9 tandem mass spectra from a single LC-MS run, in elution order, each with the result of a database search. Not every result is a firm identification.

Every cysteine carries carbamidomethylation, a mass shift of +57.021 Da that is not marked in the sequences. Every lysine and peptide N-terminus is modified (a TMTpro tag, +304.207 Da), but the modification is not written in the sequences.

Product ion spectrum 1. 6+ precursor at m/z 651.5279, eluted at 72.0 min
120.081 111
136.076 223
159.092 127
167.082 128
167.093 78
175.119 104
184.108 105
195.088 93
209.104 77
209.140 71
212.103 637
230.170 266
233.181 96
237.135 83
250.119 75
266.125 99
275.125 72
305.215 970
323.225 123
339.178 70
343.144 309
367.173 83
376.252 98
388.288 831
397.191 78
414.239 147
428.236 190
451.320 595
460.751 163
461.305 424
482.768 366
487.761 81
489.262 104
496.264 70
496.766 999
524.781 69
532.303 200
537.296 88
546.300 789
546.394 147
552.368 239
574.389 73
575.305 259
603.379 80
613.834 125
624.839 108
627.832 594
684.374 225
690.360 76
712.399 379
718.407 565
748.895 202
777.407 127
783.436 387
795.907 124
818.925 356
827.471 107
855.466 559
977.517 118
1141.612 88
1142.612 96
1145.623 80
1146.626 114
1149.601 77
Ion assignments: 136.08 [Y immonium]; 167.09 [int(GH-CO)]; 184.11 [int(PN-CO)]; 195.09 [int(GH)]; 209.10 [int(HA)]; 209.14 [int(HV-CO)]; 212.10 [int(PN)]; 237.14 [int(HV)]; 266.13 [int(AGH)]; 275.13 [int(HH)]; 305.22 [tag ion]; 343.14 [int(PNM)]; 367.17 [int(TAGH)]; 376.25 [b1]; 428.24 [b5^2+]; 451.32 [y1]; 460.75 [y5^2+]; 487.76 [b6-H2O^2+]; 489.26 [y6^2+]; 496.77 [b6^2+]; 524.78 [y7^2+]; 537.30 [b7-H2O^2+]; 546.30 [b7^2+]; 546.39 [int(LK)]; 552.37 [y2]; 575.31 [y8^2+]; 603.38 [b3]; 624.84 [y9^2+]; 627.83 [b8^2+]; 684.37 [b9^2+]; 690.36 [y10^2+]; 712.40 [y3]; 718.41 [b4]; 748.90 [b10^2+]; 777.41 [b11^2+]; 783.44 [y4]; 795.91 [y12^2+]; 818.93 [b12-H2O^2+]; 827.47 [a5]; 855.47 [b5]; 977.52 [y6]; 1149.60 [y8]
Likeliest peptide: ALNDHHVYLEGTLLKPNMVTAGHACTK picked at isotope +1
Match probability: 99%
Mods: only the fixed ones; Elemental formula: C154[13C]21H283N41[15N]6O48S2; Organism: Rattus norvegicus; Residues the ladder does not order: L2-N3, T12-K15, P16-N17

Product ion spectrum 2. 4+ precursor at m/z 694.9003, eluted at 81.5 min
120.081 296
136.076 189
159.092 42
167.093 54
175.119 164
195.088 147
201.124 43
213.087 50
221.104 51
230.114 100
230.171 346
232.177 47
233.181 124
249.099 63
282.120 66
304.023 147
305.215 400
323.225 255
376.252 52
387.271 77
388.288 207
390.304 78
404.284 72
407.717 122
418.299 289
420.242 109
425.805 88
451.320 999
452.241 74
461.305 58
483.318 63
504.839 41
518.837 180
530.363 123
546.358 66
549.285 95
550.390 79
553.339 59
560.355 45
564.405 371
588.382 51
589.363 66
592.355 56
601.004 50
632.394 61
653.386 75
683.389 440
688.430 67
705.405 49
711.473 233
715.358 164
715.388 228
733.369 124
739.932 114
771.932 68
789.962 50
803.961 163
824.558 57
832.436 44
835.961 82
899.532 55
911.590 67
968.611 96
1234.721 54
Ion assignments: 120.08 [F immonium]; 282.12 [int(HGS)]; 305.22 [tag ion]; 390.30 [a1]; 418.30 [b1]; 425.81 [b2^2+]; 451.32 [y1]; 518.84 [b4^2+]; 553.34 [y7^2+]; 564.41 [y2]; 592.36 [b5^2+]; 711.47 [y3]; 715.39 [b7^2+]; 771.93 [b8^2+]; 824.56 [y4]; 835.96 [b9^2+]; 911.59 [y5]; 968.61 [y6]
Likeliest peptide: LKGEM[Oxidation]MDLQHGSLFLK picked at isotope +1
Match probability: 90%
Not ruled out: LKGEMM[Oxidation]DLQHGSLFLK picked at isotope +1 (confidence 5%)
Too few site-determining ions to place the modification firmly.
Mods: oxidation on M5; Elemental formula: C106[13C]21H210N24[15N]6O33S2; Residues the ladder does not order: G3-E4, M6-D7

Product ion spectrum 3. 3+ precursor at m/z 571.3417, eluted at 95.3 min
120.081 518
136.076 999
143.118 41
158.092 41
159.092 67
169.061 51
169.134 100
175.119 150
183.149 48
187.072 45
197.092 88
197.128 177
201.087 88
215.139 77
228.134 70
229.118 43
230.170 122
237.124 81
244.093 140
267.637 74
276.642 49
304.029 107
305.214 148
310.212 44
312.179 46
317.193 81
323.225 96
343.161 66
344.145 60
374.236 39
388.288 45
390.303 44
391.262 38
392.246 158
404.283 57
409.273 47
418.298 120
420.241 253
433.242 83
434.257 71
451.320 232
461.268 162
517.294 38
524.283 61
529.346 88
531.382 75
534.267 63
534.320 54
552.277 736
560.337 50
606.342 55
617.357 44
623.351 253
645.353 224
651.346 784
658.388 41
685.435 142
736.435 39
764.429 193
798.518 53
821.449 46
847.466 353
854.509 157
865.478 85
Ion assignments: 158.09 [y1-NH3]; 175.12 [y1]; 305.21 [tag ion]; 317.19 [y3]; 392.25 [a1]; 420.24 [b1]; 517.29 [b2]; 617.36 [a3]; 645.35 [b3]; 658.39 [y6]; 854.51 [y8]
Likeliest peptide: DPQLVPVLIDAAR picked at isotope +1
Match probability: 75%

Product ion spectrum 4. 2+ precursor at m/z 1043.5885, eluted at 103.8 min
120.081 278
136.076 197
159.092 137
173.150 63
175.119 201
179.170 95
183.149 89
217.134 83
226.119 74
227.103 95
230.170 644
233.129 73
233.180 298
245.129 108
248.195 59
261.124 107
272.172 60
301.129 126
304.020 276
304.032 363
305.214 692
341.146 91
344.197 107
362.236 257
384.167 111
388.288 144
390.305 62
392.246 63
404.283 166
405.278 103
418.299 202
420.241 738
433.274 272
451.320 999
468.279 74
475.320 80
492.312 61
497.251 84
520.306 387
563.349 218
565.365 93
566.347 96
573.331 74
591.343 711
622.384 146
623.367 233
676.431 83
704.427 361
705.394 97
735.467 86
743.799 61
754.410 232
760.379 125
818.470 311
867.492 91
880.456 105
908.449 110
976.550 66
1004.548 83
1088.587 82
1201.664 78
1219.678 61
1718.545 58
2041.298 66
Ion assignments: 159.09 [W immonium]; 305.21 [tag ion]; 362.24 [b1]; 405.28 [a2]; 433.27 [b2]; 451.32 [y1]; 492.31 [a3]; 520.31 [b3]; 563.35 [a4]; 566.35 [y2]; 573.33 [b4-H2O]; 591.34 [b4]; 623.37 [y3]; 676.43 [a5]; 704.43 [b5]; 754.41 [y4]; 818.47 [b6]; 867.49 [y5]; 976.55 [a7]; 1004.55 [b7]; 1201.66 [b9-NH3]
Likeliest peptide: GASAINWTLIMGDK picked at isotope +1
Match probability: 99%
Mods: only the fixed ones; Elemental formula: C81[13C]14H155N19[15N]4O26S; Organism: Rattus norvegicus; Residues the ladder does not order: T8-L9

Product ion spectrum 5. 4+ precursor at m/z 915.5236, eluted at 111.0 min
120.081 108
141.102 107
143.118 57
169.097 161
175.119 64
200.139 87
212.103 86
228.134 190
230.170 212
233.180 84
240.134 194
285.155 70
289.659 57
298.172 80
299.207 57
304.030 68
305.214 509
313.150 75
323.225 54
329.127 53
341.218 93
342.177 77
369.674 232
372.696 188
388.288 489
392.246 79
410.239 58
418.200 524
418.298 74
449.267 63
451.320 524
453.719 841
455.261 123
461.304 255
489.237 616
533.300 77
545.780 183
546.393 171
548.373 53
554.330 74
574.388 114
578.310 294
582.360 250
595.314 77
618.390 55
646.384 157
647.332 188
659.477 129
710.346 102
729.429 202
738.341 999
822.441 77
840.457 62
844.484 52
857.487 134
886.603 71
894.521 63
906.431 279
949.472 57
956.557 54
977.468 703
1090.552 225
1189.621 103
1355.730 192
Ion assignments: 120.08 [F immonium]; 228.13 [int(GGI)]; 240.13 [int(PAA)]; 285.16 [int(GIN)]; 305.21 [tag ion]; 313.15 [int(PNT)]; 329.13 [int(CPA)]; 341.22 [int(INL)]; 342.18 [int(GGIN)]; 392.25 [b1]; 449.27 [b2]; 451.32 [y1]; 578.31 [b3]; 582.36 [y2]; 659.48 [int(LLK)]; 710.35 [a4]; 729.43 [y3]; 738.34 [b4]; 840.46 [y4-NH3]; 857.49 [y4]; 894.52 [y10^2+]; 906.43 [b6]; 949.47 [a7]; 956.56 [y5]; 977.47 [b7]; 1090.55 [b8]; 1189.62 [b9]; 1355.73 [y9]
Likeliest peptide: SGECPAAIVGGINLLLKPNTSVQFMK picked at isotope +2
Match probability: 98%
Mods: only the fixed ones; Elemental formula: C145[13C]21H277N35[15N]6O45S2; Organism: Rattus norvegicus; Residues the ladder does not order: P5-A6, G10-L16, P18-S21

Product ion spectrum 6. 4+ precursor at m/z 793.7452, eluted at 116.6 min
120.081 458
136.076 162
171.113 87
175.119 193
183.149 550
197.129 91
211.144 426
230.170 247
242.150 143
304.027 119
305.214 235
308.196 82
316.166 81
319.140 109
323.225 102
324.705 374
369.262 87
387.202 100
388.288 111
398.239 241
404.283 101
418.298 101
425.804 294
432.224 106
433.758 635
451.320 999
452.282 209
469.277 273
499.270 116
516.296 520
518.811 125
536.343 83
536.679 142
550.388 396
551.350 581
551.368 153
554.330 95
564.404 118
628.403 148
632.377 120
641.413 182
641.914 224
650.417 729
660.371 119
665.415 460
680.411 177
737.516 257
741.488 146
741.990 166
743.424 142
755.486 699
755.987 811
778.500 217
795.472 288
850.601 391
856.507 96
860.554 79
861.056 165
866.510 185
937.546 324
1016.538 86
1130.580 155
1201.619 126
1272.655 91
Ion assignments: 120.08 [F immonium]; 305.21 [tag ion]; 308.20 [int(LPP)]; 319.14 [int(GNF)]; 369.26 [b1^2+]; 398.24 [int(IIGN)]; 425.80 [b2^2+]; 432.22 [int(IGNF)]; 451.32 [y1]; 550.39 [y2]; 551.37 [b5^2+]; 641.41 [b7-H2O^2+]; 641.91 [b7-H2O^2+ 13C]; 650.42 [b7^2+]; 665.42 [y3]; 737.52 [b1]; 755.49 [b9^2+]; 755.99 [b9^2+ 13C]; 778.50 [y4]; 850.60 [b2]; 860.55 [b11^2+]; 861.06 [b11^2+ 13C]
Likeliest peptide: KLPPGPTPLPIIGNFLQIDVK picked at isotope +2
Match probability: 98%
Mods: only the fixed ones; Elemental formula: C132[13C]21H252N28[15N]6O36; Residues the ladder does not order: P3-G5, P6-T7, P8-L9, P10-I11, I12-Q17

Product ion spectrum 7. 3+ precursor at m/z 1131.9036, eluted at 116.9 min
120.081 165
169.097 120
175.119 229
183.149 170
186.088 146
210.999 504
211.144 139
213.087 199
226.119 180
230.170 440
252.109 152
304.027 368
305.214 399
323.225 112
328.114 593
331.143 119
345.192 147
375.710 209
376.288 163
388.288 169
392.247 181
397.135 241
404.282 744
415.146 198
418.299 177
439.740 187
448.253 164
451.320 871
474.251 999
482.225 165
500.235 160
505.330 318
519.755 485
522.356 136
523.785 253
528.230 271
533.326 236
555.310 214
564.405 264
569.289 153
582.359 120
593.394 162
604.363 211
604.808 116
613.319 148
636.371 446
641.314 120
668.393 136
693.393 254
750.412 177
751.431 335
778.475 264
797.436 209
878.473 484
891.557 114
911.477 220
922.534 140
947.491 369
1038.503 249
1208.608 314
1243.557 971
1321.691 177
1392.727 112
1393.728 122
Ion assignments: 120.08 [F immonium]; 175.12 [y1]; 226.12 [int(PAG)]; 305.21 [tag ion]; 328.11 [int(PDD)]; 331.14 [int(CVA)]; 376.29 [a1]; 404.28 [b1]; 415.15 [int(PDDS)]; 505.33 [b2]; 528.23 [int(PDDSL)]; 636.37 [b3]; 641.31 [int(PDDSLL)]; 693.39 [b4]; 750.41 [b5]; 878.47 [b6]; 1038.50 [b7]; 1208.61 [b9]; 1321.69 [b10]; 1392.73 [b11]; 1393.73 [b11 13C]
Likeliest peptide: VTMGGQCVALAPDDSLLVPAGFSYM[Oxidation]WER picked at isotope +3
Match probability: 70%
Not ruled out: VTMGGQCVALAP[Oxidation]DDSLLVPAGFSYMWER picked at isotope +3 (confidence 15%)
Too few site-determining ions to place the modification firmly.
Organism: Rattus norvegicus

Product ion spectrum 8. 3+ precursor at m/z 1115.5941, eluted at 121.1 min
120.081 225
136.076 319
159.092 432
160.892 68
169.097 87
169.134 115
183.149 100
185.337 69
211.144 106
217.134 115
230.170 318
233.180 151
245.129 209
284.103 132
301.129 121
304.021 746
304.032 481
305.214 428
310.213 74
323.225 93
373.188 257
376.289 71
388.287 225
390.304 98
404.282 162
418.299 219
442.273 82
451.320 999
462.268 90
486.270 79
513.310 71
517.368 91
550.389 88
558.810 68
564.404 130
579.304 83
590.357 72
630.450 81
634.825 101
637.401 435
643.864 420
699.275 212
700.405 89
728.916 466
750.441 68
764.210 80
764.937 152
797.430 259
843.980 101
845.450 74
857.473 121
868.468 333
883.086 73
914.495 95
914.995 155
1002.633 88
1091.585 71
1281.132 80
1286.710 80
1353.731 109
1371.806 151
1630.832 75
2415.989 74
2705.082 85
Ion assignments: 120.08 [F immonium]; 136.08 [Y immonium]; 159.09 [W immonium]; 183.15 [int(PL-CO)]; 211.14 [int(PL)]; 217.13 [int(PF-CO)]; 245.13 [int(PF)]; 301.13 [int(WN)]; 305.21 [tag ion]; 373.19 [int(VCL)]; 451.32 [y1]; 486.27 [int(PFQI)]; 558.81 [b7^2+]; 590.36 [b2]; 637.40 [y2]; 643.86 [b9^2+]; 700.41 [b10^2+]; 728.92 [b11^2+]; 797.43 [y3]; 857.47 [b13^2+]; 868.47 [y4]; 914.50 [b14^2+]; 915.00 [b14^2+ 13C]; 1286.71 [b9]; 1353.73 [y8]; 1630.83 [y10]
Likeliest peptide: REPLGVCLGIGAWNYPFQIACWK picked at isotope +1
Match probability: 95%
Not ruled out: REPLGVCLGIGAWN[Deamidated]YPFQIACWK (confidence 5%)
The 1 Da shift has two readings: isotope or deamidation.
Mods: only the fixed ones; Elemental formula: C143[13C]14H237N35[15N]4O37S2; Organism: Rattus norvegicus; Residues the ladder does not order: R1-E2, P3-C7, L8-G9, A12-W13, P16-I19

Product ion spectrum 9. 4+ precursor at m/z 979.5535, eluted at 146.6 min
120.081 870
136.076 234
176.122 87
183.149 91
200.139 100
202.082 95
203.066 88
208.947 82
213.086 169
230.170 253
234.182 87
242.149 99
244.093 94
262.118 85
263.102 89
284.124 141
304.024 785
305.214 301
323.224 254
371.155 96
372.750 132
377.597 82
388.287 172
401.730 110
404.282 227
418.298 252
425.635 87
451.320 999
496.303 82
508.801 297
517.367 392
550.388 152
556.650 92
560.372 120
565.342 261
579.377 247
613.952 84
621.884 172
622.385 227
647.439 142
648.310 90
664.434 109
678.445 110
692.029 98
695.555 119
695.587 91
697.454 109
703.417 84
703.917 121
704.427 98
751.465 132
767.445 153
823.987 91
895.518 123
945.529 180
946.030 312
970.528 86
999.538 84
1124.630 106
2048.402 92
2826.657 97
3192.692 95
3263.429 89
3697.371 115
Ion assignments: 120.08 [F immonium]; 136.08 [Y immonium]; 284.12 [int(PDA)]; 305.21 [tag ion]; 371.16 [int(PDAS)]; 418.30 [b1]; 451.32 [y1]; 508.80 [b6^2+]; 550.39 [y2]; 565.34 [b7^2+]; 621.88 [b8^2+]; 622.39 [b8^2+ 13C]; 697.45 [y3]; 703.42 [b9^2+]; 703.92 [b9^2+ 13C]; 767.45 [b10^2+]; 823.99 [b11^2+]; 945.53 [b13^2+]; 946.03 [b13^2+ 13C]
Likeliest peptide: LPINHHIIYQLQDVFNLLPDASLQEFVK picked at isotope +2
Match probability: 85%
Mods: only the fixed ones; Elemental formula: C171[13C]14H288N40[15N]4O48; Organism: Rattus norvegicus; Residues the ladder does not order: P2-H6, Q12-D13, V14-E25

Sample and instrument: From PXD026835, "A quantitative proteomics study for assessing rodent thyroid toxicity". The sample was sourced from Rattus norvegicus. Sample details: strain: Wistar (RjHan:WI), male; material: liver; fraction: 1. The enzyme used for digestion was trypsin. How were the spectra acquired? On Q Exactive HF, using HCD.